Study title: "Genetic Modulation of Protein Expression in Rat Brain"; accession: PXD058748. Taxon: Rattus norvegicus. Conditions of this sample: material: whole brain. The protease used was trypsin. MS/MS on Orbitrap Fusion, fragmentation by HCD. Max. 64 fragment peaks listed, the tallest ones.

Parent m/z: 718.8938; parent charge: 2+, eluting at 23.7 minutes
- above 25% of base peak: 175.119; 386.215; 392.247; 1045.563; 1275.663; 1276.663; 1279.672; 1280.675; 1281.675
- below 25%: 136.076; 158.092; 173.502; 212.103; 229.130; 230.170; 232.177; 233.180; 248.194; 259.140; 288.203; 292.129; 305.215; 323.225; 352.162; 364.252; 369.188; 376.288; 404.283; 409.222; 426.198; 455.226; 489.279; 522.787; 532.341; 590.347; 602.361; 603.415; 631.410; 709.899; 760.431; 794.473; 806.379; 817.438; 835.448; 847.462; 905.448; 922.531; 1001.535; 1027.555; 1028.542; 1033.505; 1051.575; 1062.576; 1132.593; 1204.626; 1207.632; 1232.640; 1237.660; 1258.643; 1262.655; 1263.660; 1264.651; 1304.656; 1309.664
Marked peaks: 175.119 y1, 386.215 y3, 806.379 y6, 905.448 y7, 1033.505 y8, 404.283 b1, 532.341 b2, 631.410 b3, 794.473 b4, 922.531 b5, 1051.575 b6, 158.092 y1-NH3, 369.188 y3-NH3, 376.288 a1, 603.415 a3, 136.076 imm. Y, 305.215 whole tag
Proposed peptide: (+304.21)-VQVYQEPNR
How sure: firm
Close rivals: nothing close
Modified residues: a TMTpro tag on the N-terminus
Elemental formula: C57[13C]7H102N16[15N]2O19
Calculated monoisotopic mass: 1435.7744 Da
Bonds covered: 7 of 8
Source protein: Phosphoribosyl pyrophosphate synthase-associated protein 2 (Prpsap2, O08618)
Residues the ladder does not order: P7-N8